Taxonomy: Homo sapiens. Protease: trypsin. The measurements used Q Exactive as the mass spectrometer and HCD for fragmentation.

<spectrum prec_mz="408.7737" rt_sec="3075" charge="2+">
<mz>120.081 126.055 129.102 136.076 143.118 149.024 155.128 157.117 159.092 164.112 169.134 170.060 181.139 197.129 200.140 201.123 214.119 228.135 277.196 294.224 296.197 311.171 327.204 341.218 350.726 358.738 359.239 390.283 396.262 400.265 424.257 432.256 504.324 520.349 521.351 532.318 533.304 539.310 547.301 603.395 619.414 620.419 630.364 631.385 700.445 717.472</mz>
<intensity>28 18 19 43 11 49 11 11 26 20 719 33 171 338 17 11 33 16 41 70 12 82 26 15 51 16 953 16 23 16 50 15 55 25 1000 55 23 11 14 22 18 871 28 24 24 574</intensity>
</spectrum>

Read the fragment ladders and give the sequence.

Precursor: m/z 408.7737; charge: 2+; neutral mass: 815.533 Da.

We read the y series from the C-terminus, starting from water plus a proton (19.018):
y1 181.139: +162.121 = R(+6.02)
y2 294.224: +113.085 = L/I
y4 521.351: +227.127 = a gap consistent with A + R, or L/I + N, or Q + V
y5 620.419: +99.068 = V
y6 717.472: +97.053 = P
The whole peptide (MH+) lies 99.07 above the last y ion, matching V

For the b series, read from the N-terminus and start from a proton (1.007):
b2 197.129: +196.122 = a gap consistent with P + V
b3 296.197: +99.068 = V

What the steps support is VPV[227.127 Da]LR[Label:13C(6)]; they leave the rest open. Read L as L or I.

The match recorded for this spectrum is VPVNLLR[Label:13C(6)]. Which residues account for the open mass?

Gap 227.127 -> NL (227.127)
Total: 815.532 Da calculated, 815.533 Da from the precursor.

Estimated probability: 0.99
Marked peaks:
y1-NH3	164.112
a2	169.134
y1	181.139
b2	197.129
NL-CO internal	200.140
VN internal	214.119
NL internal	228.135
y2-NH3	277.196
y2	294.224
b3	296.197
PVN internal	311.171
VNL internal	327.204
NLL internal	341.218
y6-NH3++	350.726
y6++	359.239
y3-NH3	390.283
p-NH3++	400.265
PVNL internal	424.257
y4-NH3	504.324
y4	521.351
y5-NH3	603.395
y5	620.419
y6-NH3	700.445
y6	717.472